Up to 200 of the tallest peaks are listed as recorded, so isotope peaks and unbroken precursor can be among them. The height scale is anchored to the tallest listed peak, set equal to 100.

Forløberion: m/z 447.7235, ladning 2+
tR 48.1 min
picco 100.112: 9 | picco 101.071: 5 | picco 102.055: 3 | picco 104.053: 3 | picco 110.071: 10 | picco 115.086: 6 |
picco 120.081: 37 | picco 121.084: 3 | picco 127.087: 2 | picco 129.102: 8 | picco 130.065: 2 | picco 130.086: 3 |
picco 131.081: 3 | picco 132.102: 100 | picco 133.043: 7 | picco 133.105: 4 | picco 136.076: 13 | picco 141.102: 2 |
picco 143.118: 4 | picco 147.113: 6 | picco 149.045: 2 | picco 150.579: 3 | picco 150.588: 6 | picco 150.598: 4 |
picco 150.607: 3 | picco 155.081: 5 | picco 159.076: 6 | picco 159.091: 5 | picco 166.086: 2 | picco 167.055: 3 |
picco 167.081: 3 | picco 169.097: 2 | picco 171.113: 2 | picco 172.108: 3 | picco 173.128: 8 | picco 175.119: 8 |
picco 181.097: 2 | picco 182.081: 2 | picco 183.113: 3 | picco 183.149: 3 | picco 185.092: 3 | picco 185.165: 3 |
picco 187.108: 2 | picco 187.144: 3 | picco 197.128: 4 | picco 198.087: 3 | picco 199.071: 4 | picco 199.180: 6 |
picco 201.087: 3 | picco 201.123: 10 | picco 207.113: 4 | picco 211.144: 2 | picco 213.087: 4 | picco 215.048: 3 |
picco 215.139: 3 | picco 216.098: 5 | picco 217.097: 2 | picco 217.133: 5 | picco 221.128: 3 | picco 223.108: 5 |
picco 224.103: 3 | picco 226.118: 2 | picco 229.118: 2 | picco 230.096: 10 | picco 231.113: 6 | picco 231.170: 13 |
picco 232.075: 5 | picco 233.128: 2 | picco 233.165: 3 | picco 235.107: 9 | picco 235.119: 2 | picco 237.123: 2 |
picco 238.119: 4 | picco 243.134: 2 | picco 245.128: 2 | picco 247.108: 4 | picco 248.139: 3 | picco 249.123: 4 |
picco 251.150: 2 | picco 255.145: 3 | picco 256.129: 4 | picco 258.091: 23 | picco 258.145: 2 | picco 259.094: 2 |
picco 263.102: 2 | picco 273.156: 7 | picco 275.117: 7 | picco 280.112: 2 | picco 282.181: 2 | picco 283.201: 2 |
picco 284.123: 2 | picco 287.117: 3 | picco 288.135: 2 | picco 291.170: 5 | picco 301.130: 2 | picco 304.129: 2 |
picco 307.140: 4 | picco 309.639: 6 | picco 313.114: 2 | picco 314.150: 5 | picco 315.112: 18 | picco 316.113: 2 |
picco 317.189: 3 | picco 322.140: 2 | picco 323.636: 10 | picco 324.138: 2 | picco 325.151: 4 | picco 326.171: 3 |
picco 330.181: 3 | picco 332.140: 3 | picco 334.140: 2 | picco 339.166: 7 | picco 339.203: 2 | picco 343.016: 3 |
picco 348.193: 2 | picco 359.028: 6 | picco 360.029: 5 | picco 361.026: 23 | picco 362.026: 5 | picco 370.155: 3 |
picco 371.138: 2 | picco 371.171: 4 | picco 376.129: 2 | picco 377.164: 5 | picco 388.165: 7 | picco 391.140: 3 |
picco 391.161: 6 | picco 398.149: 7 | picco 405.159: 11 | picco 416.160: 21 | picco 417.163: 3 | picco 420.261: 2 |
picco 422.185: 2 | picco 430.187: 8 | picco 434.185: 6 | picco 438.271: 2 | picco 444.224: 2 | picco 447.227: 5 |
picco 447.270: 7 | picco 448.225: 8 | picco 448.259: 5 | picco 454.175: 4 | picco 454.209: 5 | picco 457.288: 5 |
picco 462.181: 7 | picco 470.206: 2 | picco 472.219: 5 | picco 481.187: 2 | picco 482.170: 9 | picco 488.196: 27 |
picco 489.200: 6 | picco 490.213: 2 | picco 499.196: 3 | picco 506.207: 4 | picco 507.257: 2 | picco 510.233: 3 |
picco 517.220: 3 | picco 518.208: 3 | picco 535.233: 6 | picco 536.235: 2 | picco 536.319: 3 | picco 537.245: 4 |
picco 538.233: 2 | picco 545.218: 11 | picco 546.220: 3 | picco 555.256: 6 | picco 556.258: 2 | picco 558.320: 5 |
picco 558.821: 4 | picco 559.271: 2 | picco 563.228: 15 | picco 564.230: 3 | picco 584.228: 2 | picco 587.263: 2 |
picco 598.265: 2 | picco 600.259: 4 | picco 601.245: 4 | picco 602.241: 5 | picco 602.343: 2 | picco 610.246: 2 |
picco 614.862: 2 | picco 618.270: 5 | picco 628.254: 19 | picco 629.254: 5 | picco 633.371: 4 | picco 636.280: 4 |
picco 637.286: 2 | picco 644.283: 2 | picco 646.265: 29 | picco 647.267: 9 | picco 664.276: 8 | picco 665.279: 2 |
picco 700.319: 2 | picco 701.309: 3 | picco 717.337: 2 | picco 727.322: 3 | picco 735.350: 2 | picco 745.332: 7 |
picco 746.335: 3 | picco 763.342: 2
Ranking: {"TGPC[Carbamidomethyl]FTVI": "almost certain"}
Molecular formula: C40H63N9O12S
Backbone bonds with an ion: 6 of 7
Taxon: Homo sapiens
Cleavage: one end was not made by the enzyme
Order not shown by the fragments: T1-G2
Assignments: 132.102: y1; 231.170: y2; 159.076: b2; 256.129: b3; 416.160: b4; 563.228: b5; 664.276: b6; 763.342: b7; 238.119: b3-H2O; 398.149: b4-H2O; 545.218: b5-H2O; 646.265: b6-H2O; 745.332: b7-H2O; 131.081: a2; 388.165: a4; 535.233: a5; 636.280: a6; 735.350: a7; 315.112: int GPC[Carbamidomethyl]; 330.181: int FTV-H2O; 348.193: int FTV; 405.159: int PC[Carbamidomethyl]F; 462.181: int GPC[Carbamidomethyl]F; 506.207: int PC[Carbamidomethyl]FT; 120.081: imm(F); 133.043: imm(C(cam)); 121.084: imm(F) isotope; 133.105: y1 isotope; 316.113: int GPC[Carbamidomethyl] isotope; 417.163: b4 isotope; 536.235: a5 isotope; 546.220: b5-H2O isotope; 564.230: b5 isotope; 637.286: a6 isotope; 647.267: b6-H2O isotope; 665.279: b6 isotope; 746.335: b7-H2O isotope

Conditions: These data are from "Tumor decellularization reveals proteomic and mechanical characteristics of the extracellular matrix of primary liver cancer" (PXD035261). Sample origin: Homo sapiens. Enzyme used for proteolysis: trypsin. Run on Orbitrap Fusion Lumos, fragmented with HCD.